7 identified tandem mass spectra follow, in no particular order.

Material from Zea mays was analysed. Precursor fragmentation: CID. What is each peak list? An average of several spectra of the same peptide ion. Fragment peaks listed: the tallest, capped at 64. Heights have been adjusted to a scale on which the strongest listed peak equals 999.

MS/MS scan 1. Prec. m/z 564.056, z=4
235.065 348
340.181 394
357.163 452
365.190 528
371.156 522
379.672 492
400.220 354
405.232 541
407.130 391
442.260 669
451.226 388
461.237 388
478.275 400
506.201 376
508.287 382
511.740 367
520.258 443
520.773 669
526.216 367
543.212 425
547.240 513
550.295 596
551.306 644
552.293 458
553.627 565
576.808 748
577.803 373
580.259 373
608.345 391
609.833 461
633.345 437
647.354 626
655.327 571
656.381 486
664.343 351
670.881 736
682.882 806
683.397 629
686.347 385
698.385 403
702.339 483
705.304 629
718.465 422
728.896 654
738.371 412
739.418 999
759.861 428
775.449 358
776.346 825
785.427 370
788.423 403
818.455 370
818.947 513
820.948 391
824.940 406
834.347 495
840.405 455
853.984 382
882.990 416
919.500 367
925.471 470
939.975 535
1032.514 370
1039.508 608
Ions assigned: 365.190 internal INH; 478.275 internal IINH; 511.740 y8-NH3++; 520.258 y8++; 547.240 b6; 552.293 y4; 576.808 y9++; 633.345 y10++; 682.882 y11++; 705.304 b8; 739.418 y12++; 776.346 b9; 788.423 y6; 818.455 y14++; 818.947 y14++ 13C; 853.984 y15++; 925.471 y7; 1039.508 y8
Candidate: FAEAAGASAIVIINHVHELYK
Certainty: 0.99
Not ruled out: n/a

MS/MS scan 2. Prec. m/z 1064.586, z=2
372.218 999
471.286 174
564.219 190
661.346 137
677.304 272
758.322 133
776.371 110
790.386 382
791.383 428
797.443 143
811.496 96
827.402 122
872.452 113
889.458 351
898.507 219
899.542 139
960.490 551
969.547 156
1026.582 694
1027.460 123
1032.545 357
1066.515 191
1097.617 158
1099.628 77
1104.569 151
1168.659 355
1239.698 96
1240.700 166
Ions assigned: 372.218 y3; 471.286 y4; 564.219 b5; 677.304 b6; 790.386 b7; 811.496 y8; 889.458 b8; 898.507 y9; 960.490 b9; 969.547 y10; 1026.582 y11; 1097.617 y12; 1168.659 y13; 1239.698 y14
Candidate: EAAYEILVAAAGASGGLIVPQK
Certainty: 0.95
Not ruled out: n/a

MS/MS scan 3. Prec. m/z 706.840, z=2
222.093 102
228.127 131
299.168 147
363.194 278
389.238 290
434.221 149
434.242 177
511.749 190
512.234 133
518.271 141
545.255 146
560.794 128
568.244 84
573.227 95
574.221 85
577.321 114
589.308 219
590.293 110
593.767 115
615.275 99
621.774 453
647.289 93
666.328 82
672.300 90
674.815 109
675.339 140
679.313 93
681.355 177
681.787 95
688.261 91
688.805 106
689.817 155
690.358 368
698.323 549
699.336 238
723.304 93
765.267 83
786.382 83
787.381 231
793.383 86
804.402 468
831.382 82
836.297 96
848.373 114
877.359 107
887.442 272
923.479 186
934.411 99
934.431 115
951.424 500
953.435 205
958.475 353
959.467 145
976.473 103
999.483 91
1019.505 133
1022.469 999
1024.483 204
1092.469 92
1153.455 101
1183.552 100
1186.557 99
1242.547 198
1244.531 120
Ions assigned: 228.127 b3; 389.238 y3; 511.749 y9++; 518.271 y4; 589.308 y5; 621.774 y11++; 690.358 y6; 698.323 precursor-NH3++; 723.304 b7; 786.382 y7-H2O; 787.381 y7-NH3; 804.402 y7; 831.382 b9-CH4SO; 877.359 b9-H2O; 887.442 y8-CH4SO; 934.411 y8-NH3; 951.424 y8; 958.475 y9-CH4SO; 959.467 y9-CH4SO 13C; 1022.469 y9; 1153.455 b11; 1242.547 y11
Candidate: GLGYAM[+15.9949]NTAEELK
Certainty: 0.99
Not ruled out: n/a

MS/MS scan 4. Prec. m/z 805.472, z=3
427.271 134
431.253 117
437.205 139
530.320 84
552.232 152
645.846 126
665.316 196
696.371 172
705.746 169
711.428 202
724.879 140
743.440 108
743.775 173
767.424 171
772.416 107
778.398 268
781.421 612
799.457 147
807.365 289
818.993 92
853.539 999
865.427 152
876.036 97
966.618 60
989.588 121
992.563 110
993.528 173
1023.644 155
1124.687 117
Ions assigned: 427.271 y8++; 431.253 y4; 437.205 b4; 530.320 y5; 552.232 b5; 645.846 b12++; 665.316 b6; 696.371 b13++; 705.746 y20+++; 711.428 y14++; 724.879 b14++; 743.440 y21+++; 743.775 y21+++ 13C; 772.416 b15-H2O++; 778.398 b7; 781.421 b15++; 799.457 precursor-H2O+++; 818.993 y16++; 853.539 y8; 865.427 b8; 966.618 y9; 989.588 y19++; 992.563 b19++; 993.528 b9; 1023.644 y10; 1124.687 y11
Candidate: GELHDLLSKPSLTGIPLLVIGNK
Certainty: 0.99
Not ruled out: n/a

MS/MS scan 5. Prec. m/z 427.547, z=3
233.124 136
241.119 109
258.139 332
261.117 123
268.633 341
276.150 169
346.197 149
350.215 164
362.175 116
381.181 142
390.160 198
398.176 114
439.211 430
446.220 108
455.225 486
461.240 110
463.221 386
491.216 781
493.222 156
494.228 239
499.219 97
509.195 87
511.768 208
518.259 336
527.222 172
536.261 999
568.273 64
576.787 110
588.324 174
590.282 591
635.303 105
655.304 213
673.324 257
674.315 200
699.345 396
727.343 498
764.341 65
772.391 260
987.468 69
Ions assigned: 233.124 internal PY-CO; 258.139 y2-H2O; 261.117 internal PY; 268.633 y4++; 276.150 y2; 350.215 internal LHV; 390.160 internal PYE; 398.176 internal HPY; 439.211 y3; 446.220 y7-H2O++; 455.225 y7++; 491.216 b4-H2O; 494.228 b8-H2O++; 511.768 y8++; 518.259 y4-H2O; 527.222 internal HPYE; 536.261 y4; 590.282 b5-H2O; 655.304 y5-H2O; 673.324 y5; 727.343 b6-H2O; 772.391 y6; 987.468 b8-H2O
Candidate: EELHVHPYEK
Certainty: 0.99
Not ruled out: n/a

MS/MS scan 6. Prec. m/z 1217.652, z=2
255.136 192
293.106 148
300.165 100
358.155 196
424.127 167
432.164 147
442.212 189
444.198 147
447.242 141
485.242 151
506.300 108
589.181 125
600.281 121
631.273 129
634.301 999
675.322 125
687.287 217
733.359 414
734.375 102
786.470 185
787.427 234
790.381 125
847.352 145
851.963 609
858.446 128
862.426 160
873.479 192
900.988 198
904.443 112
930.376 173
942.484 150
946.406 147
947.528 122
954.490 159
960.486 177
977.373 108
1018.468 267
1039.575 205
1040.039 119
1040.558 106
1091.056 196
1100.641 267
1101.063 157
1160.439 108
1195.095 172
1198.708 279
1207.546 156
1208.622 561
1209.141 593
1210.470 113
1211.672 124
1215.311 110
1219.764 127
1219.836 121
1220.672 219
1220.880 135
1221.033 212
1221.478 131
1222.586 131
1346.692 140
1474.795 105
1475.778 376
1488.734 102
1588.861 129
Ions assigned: 358.155 b3; 447.242 y5; 634.301 b5; 733.359 b6; 787.427 y16++; 790.381 b7; 900.988 y19++; 942.484 b9-H2O; 960.486 b9; 1101.063 b22++; 1208.622 precursor-H2O++; 1209.141 precursor-NH3++; 1474.795 y15; 1488.734 b14
Candidate: ELDYLVGAVSSPTRPFAAIVGGSK
Certainty: 0.90
Not ruled out: n/a

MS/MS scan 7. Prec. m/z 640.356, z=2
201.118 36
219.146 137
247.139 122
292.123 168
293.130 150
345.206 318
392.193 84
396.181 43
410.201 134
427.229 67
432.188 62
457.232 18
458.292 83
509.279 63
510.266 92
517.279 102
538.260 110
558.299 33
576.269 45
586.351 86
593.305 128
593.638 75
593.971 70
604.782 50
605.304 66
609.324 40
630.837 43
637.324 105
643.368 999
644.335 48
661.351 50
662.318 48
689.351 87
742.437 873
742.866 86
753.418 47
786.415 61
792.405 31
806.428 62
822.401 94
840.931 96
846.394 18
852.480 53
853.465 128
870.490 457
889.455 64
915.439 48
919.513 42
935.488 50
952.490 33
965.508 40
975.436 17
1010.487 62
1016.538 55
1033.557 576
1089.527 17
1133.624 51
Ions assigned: 219.146 a2; 247.139 b2; 292.123 internal YQ; 345.206 y3; 392.193 b3-H2O; 410.201 b3; 427.229 y9-NH3++; 458.292 y4; 510.266 a4; 517.279 y10++; 538.260 b4; 558.299 y11-NH3++; 586.351 y6; 609.324 a5; 637.324 b5; 643.368 y7; 742.437 y8; 822.401 b8; 852.480 y9-H2O; 853.465 y9-NH3; 870.490 y9; 935.488 b9; 1016.538 y10-NH3; 1033.557 y10
Candidate: FVYQVGGALPTK
Certainty: 0.99
Not ruled out: n/a